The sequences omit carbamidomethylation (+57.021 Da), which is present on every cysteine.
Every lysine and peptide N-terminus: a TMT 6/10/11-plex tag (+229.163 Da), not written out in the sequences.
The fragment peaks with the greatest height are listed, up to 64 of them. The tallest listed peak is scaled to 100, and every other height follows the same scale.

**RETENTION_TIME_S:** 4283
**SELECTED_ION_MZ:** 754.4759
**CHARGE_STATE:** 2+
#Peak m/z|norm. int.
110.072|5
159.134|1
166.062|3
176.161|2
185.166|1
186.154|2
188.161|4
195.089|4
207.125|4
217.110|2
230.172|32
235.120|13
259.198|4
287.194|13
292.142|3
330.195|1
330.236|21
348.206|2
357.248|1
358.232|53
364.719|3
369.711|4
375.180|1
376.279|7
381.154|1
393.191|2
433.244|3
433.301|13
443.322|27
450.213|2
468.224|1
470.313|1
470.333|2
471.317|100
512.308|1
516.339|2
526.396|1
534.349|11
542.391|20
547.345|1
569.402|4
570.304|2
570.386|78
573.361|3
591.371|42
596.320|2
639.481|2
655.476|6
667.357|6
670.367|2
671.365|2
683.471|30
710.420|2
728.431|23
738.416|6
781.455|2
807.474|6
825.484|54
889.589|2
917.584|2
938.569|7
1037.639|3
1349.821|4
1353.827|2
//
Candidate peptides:
#1 GALVLPHGTGK | 0.99
Modified residues: only the fixed ones; Chemical formula: C63[13C]8H120N16[15N]2O17; Theoretical neutral mass: 1506.9288 Da; Error: +5.6 ppm; From protein: Large ribosomal subunit protein uL1 (rplA, B8G1V1); Location: 61-71; Organism: Desulfitobacterium hafniense; Measured neutral mass: 1506.937 Da
Peak annotations: 110.072 -> imm. H | 195.089 -> int HG | 207.125 -> int PH-CO | 230.172 -> whole tag | 235.120 -> int PH | 259.198 -> a1 | 287.194 -> b1 | 292.142 -> int PHG | 330.236 -> a2 | 348.206 -> int LPH | 358.232 -> b2 | 364.719 -> y5++ | 376.279 -> y1 | 393.191 -> int PHGT | 433.301 -> y2 | 443.322 -> a3 | 450.213 -> int PHGTG | 471.317 -> b3 | 516.339 -> y3-H2O | 534.349 -> y3 | 542.391 -> a4 | 570.386 -> b4 | 573.361 -> y4-H2O | 591.371 -> y4 | 655.476 -> a5 | 683.471 -> b5 | 710.420 -> y5-H2O | 728.431 -> y5 | 807.474 -> y6-H2O | 825.484 -> y6 | 889.589 -> a7 | 917.584 -> b7 | 938.569 -> y7 | 1037.639 -> y8

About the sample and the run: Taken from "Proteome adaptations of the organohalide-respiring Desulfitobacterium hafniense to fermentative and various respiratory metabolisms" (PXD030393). Organism: Desulfitobacterium hafniense DCB-2. Sample conditions: strain: DCB-2; material: cells; extract: OFF-Gel peptide fraction; fraction: 12. Digestion: trypsin. Mass spectrometer Orbitrap Fusion Lumos, fragmentation HCD.